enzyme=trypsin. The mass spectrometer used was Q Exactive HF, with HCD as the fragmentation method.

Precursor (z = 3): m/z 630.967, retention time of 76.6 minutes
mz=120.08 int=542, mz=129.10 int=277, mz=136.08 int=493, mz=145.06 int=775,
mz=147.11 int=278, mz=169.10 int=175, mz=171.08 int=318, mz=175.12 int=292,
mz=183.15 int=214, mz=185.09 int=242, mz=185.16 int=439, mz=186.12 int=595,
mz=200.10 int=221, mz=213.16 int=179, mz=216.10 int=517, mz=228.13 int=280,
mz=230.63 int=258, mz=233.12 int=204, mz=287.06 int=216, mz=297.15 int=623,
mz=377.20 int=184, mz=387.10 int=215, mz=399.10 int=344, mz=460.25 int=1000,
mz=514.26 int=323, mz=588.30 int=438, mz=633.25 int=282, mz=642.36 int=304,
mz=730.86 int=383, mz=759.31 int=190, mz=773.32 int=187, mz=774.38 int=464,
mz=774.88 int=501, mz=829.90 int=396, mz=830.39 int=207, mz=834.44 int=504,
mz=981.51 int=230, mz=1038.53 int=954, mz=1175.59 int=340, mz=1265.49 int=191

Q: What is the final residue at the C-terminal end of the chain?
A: It is arginine (R).

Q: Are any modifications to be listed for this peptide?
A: No modification to report.

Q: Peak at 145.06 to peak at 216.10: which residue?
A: Spacing 71.04 -> alanine (A), residue mass 71.04.

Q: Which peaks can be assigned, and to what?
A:
120.08 imm. F
145.06 b2
175.12 y1
200.10 int. AQ
216.10 b3
230.63 y4^2+
460.25 y4
588.30 y11^2+
730.86 y14^2+
774.38 y15^2+
774.88 y15^2+ iso1
834.44 y8
981.51 y9
1038.53 y10
1175.59 y11

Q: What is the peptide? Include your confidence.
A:
* SGAQSGPMHGFGFGLPTSR	0.99

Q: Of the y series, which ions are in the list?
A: y1, y4, y8, y9, y10, y11, y14 and y15.

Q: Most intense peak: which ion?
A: The ion observed at m/z 460.25 is y4. It represents the last 4 residues (PTSR), charge 1+.

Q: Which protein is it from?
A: Branched-chain alpha-ketoacid dehydrogenase kinase (BCKDK, O14874), residues 356 to 374.

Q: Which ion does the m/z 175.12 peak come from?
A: For m/z 175.12, the assignment is y1: the last residue (R), charge 1+.